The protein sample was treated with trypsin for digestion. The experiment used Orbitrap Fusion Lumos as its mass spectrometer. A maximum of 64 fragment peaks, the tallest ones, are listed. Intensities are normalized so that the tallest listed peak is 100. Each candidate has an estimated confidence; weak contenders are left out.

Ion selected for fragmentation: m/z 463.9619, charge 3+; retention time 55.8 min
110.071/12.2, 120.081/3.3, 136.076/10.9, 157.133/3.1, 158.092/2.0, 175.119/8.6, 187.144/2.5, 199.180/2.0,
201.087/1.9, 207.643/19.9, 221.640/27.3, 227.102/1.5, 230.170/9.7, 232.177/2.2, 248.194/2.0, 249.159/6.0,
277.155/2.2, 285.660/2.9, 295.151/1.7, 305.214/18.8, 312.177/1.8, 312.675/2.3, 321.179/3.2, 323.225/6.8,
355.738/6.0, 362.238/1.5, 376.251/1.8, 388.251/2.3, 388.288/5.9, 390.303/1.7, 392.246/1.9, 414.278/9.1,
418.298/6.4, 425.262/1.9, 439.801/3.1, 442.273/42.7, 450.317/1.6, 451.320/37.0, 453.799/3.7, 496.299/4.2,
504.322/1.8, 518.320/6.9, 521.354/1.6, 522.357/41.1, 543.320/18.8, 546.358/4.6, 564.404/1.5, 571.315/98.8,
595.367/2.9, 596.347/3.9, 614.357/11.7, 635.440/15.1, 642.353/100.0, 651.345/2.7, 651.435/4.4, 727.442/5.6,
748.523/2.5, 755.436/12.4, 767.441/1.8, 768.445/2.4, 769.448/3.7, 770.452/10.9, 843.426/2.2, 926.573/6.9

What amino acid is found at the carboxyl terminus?
K = lysine.

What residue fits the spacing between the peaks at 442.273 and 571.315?
Subtraction gives 129.042, which matches the residue mass of glutamate (E) (129.043).

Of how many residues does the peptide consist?
Residue count: 7.

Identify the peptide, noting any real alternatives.
  (tmtpro)-HEALLAK(tmtpro), probability 0.99

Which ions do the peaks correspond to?
451.320 -> y1; 522.357 -> y2; 635.440 -> y3; 748.523 -> y4; 442.273 -> b1; 221.640 -> b1^2+; 571.315 -> b2; 642.353 -> b3; 755.436 -> b4; 277.155 -> b2-18^2+; 312.675 -> b3-18^2+; 414.278 -> a1; 543.320 -> a2; 614.357 -> a3; 727.442 -> a4; 201.087 -> internal EA; 110.071 -> immonium H; 305.214 -> whole tag

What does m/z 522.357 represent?
Ion: y2. m/z: 522.357. Corresponds to the last 2 residues (AK), charge 1+.

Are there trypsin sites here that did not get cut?
None.

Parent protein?
Structural maintenance of chromosomes protein 2 (Smc2, Q8CG48), residues 496 to 502.